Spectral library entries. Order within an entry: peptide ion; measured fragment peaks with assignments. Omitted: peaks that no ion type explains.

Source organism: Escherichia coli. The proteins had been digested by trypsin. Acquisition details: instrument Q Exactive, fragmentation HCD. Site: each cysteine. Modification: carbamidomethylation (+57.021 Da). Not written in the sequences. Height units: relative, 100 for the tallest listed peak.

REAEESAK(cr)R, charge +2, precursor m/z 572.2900
102.055 15 Imm-E
112.087 20 Imm-R-NH3
157.109 17 y1-H2O
158.092 24 y1-NH3
175.119 100 y1
354.214 25 y2-NH3
442.277 17 y3
563.281 15 precursor-H2O++
563.779 92 precursor-NH3++
773.344 19 b7
858.435 31 y7
969.463 16 b8
987.471 17 y8
Match probability: 0.99

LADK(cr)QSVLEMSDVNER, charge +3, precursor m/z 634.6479
102.056 33 Imm-E
104.053 41 Imm-M
175.119 58 y1
418.206 26 y3
440.216 13 DK(cr)Q internal
496.278 15 b4
517.275 72 y4
624.335 18 b5
632.299 49 y5
693.355 15 b6-H2O
711.361 20 b6
719.330 100 y6
792.426 15 b7-H2O
810.432 15 b7
850.372 72 y7
961.403 17 y8-H2O
979.409 48 y8
1092.515 21 y9
Match probability: 0.99

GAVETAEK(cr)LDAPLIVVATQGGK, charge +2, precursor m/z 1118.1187
101.071 22 a2
129.102 83 y1-H2O
200.139 23 a3
228.134 60 b3
229.118 29 VE internal
261.156 52 y3
308.161 27 EK(cr)-H2O internal
326.171 29 EK(cr) internal
357.177 23 b4
372.187 24 y4-NH3
389.215 38 y4
397.209 45 AEK(cr) internal
423.297 22 PLIV internal
490.263 73 y5
498.256 22 TAEK(cr) internal
510.293 24 AEK(cr)L internal
511.247 34 b6-H2O
529.261 25 b6
561.299 100 y6
658.303 20 b7
660.368 72 y7
759.436 58 y8
854.421 23 b8
1082.661 82 y11
1153.705 38 y12
1268.722 70 y13
1381.806 44 y14
Match probability: 0.99

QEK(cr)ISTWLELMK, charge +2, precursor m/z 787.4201
101.072 19 a1
104.053 13 Imm-M
129.103 77 y1-H2O
130.087 29 y1-NH3
147.113 40 y1
159.092 15 Imm-W
230.113 16 a2
240.099 19 b2-H2O
258.108 14 b2
278.154 28 y2
391.240 22 y3
436.219 18 b3-H2O
437.204 100 b3-NH3
454.231 30 b3
520.282 21 y4
778.420 17 precursor-H2O++
778.917 20 precursor-H2O++ iso1
1007.524 54 y8
1120.610 20 y9
1165.595 15 b9-H2O
Match probability: 0.99

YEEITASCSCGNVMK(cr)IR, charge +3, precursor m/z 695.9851
133.043 34 Imm-C(cam)
136.076 93 Imm-Y
175.119 41 y1
215.139 14 IT internal
248.070 17 SC internal
265.118 49 a2
288.203 24 y2
293.113 48 b2
422.156 46 b3
484.324 39 y3
615.365 100 y4
714.434 32 y5
828.475 18 y6
885.503 54 y7
1045.527 18 y8
1132.560 21 y9
Match probability: 0.99

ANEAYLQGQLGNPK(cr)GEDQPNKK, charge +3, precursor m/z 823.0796
101.071 13 Imm-Q
129.103 12 y1-H2O
136.076 29 Imm-Y
169.061 35 b2-NH3
186.087 100 b2
201.087 11 EA internal
242.149 12 LQ internal
244.093 19 NE internal
294.181 13 PK(cr) internal
297.119 27 b3-H2O
298.102 27 b3-NH3
299.171 13 y5-NH3++
314.146 12 QGQ internal
315.130 72 b3
340.198 14 PNK internal
341.147 19 DQP internal
369.141 44 b4-NH3
386.167 26 b4
486.304 48 y4
532.204 11 b5-NH3
549.228 12 b5
595.272 14 PK(cr)GED internal
597.339 26 y5-NH3
604.817 52 y10++
614.363 20 y5
690.351 11 y12++
729.389 13 y6
839.430 30 y15++
894.460 12 y16-H2O++
894.951 29 y16-NH3++
903.466 14 y16++
915.451 40 y8
960.002 20 y17++
1041.538 19 y18++
1208.628 63 y10
1379.691 32 y12
Match probability: 0.99